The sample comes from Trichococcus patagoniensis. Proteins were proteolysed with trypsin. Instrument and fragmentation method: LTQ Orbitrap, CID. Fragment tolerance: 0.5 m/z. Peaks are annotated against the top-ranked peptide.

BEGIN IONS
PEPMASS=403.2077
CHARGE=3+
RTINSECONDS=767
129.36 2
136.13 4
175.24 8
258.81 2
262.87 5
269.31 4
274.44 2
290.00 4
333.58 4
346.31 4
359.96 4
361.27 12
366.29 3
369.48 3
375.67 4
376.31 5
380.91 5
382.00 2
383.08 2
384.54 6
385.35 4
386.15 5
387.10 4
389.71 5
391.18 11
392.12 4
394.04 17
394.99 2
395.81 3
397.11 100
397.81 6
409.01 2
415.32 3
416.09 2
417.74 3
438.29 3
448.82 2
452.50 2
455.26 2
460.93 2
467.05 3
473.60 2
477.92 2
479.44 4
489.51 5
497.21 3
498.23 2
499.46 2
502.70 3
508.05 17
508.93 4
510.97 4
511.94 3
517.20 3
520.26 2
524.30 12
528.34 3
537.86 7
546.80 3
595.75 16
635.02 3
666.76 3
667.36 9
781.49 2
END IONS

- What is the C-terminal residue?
  Arginine, written R.

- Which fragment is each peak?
  m/z 136.13: Y immonium
m/z 175.24: y1
m/z 361.27: y3
m/z 391.18: y7++
m/z 397.11: precursor-H2O+++
m/z 524.30: y4
m/z 667.36: b7-NH3
m/z 781.49: y7

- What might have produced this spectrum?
  QGLKGAEYADR
Match probability: 0.99
Alternatives: nothing close

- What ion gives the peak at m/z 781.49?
  The ion y7 gives the peak at m/z 781.49; it corresponds to the last 7 residues (GAEYADR), charge 1+.

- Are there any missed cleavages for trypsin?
  1; cleavage was missed after K4.

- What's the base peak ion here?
  What appears at m/z 397.11 is precursor-H2O+++, namely the whole peptide after loss of water.

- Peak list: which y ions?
  y1, y3, y4 and y7.